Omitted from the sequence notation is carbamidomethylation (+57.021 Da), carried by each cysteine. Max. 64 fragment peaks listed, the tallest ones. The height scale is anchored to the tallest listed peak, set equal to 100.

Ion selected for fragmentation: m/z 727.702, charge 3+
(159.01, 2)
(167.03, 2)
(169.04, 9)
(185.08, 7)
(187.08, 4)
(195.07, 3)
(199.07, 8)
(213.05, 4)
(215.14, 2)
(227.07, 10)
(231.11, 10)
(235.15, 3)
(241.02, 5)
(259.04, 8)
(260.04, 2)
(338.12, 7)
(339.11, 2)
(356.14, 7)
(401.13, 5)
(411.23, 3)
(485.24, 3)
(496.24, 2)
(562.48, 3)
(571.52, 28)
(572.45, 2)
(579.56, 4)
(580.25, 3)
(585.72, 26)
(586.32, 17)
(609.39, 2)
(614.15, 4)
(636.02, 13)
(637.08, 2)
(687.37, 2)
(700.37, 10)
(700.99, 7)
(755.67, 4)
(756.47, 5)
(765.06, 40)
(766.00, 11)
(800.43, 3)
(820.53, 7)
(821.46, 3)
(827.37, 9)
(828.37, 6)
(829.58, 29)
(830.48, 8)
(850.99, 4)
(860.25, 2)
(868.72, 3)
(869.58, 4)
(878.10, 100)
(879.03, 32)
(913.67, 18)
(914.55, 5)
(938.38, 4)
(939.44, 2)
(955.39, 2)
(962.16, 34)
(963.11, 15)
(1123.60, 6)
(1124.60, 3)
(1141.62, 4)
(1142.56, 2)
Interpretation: EEPAPEEEEPLLLQR[Label:13C(6)15N(4)]PER[Label:13C(6)15N(4)], 99%
Monoisotopic mass: 2180.0864 Da; Share of listed intensity explained: 60%; Bonds covered: 10 of 17; Protein match: U3 small nucleolar RNA-associated protein 14 homolog A (UTP14A, Q9BVJ6); Taxon: Homo sapiens; Neutral mass: 2180.084 Da
Peaks accounted for: y14 2+ = 878.10; y12 2+ = 765.06; y16 2+ = 962.16; y13 2+ = 829.58; y9 2+ = 571.52; y14 3+ = 585.72; y15 2+ = 913.67; y10 2+ = 636.02; a2 = 231.11; y11 2+ = 700.37; b2 = 259.04; y1 = 185.08; b3-H2O = 338.12; b3 = 356.14; b2-H2O = 241.02; y9 = 1141.62; y3 = 411.23; y6-H2O = 800.43; y5-H2O = 687.37; y9 isotope = 1142.56

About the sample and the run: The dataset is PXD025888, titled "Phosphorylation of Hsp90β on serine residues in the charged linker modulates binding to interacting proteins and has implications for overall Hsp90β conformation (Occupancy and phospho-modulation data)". Species of origin: Homo sapiens. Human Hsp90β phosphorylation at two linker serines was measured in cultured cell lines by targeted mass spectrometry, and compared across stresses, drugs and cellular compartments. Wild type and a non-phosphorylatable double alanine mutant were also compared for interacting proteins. Source instrument: Orbitrap Fusion. Fragment masses are of low resolution, good to about 0.5 m/z.